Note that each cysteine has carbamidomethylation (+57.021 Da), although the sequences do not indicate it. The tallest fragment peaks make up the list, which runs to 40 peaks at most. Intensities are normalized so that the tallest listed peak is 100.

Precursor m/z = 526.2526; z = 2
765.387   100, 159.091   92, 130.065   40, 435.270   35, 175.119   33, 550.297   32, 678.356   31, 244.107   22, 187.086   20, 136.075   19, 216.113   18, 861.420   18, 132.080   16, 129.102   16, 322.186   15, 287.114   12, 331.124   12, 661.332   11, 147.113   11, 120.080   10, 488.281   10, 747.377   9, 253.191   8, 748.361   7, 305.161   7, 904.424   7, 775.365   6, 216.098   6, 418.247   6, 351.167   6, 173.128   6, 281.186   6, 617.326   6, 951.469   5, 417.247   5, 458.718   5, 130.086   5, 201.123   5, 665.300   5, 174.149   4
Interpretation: [Carbamyl]-GWSQDLFR
Estimated confidence: 99%
PTMs: carbamylation on the N-terminus; Matched intensity: 62%; Source protein: NADH dehydrogenase [ubiquinone] 1 alpha subcomplex assembly factor 2 (NDUFAF2, Q8N183); Residues: 2-9; Taxon: Homo sapiens; Neutral mass: 1050.491 Da; Order taken from the database: none
Assignments:
765.387   100 (y6), 159.091   92 (W immonium), 130.065   40 (?), 435.270   35 (y3), 175.119   33 (y1), 550.297   32 (y4), 678.356   31 (y5), 244.107   22 (?), 187.086   20 (?), 136.075   19 (?), 216.113   18 (?), 861.420   18 (?), 132.080   16 (?), 129.102   16 (?), 322.186   15 (y2), 287.114   12 (b2), 331.124   12 (int(SQD)), 661.332   11 (y5-NH3), 147.113   11 (?), 120.080   10 (F immonium), 488.281   10 (?), 747.377   9 (y6-H2O), 253.191   8 (?), 748.361   7 (y6-NH3), 305.161   7 (y2-NH3), 904.424   7 (?), 775.365   6 (?), 216.098   6 (int(SQ)), 418.247   6 (y3-NH3), 351.167   6 (?), 173.128   6 (?), 281.186   6 (?), 617.326   6 (?), 951.469   5 (y7), 417.247   5 (?), 458.718   5 (?), 130.086   5 (?), 201.123   5 (?), 665.300   5 (?), 174.149   4 (?)

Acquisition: The specimen is from Homo sapiens. Sample details: clinical group: histologically normal; time: fetal; material: testis; extract: basic reversed-phase peptide fractionation; method: basic reversed-phase fractionation, LTQ Orbitrap Elite; fraction: 09. The enzyme used for digestion was trypsin. These are HCD spectra.